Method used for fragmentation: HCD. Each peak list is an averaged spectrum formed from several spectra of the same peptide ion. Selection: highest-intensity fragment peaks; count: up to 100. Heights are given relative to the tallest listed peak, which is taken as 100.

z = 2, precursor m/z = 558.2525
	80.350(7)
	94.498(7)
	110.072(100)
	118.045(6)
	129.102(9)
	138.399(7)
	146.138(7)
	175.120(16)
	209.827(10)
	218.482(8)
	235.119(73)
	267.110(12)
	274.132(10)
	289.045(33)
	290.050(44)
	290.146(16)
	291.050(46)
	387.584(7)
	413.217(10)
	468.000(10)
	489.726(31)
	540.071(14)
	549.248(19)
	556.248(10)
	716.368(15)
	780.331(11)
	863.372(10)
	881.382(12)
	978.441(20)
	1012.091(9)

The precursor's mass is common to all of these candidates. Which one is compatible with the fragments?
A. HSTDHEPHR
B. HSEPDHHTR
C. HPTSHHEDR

HPTSHHEDR, listed as C. b and y ions that find a matching peak: 3 for A, 4 for B and 8 for C.

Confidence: very high, 99%
Peak labels: {"110.072": "immonium H", "235.119": "b_2", "489.726": "y_8^2+", "978.441": "y_8", "549.248": "p-H2O^2+", "175.120": "y_1", "290.146": "y_2", "267.110": "HE internal", "881.382": "y_7", "780.331": "y_6", "863.372": "y_7-H2O", "556.248": "y_4"}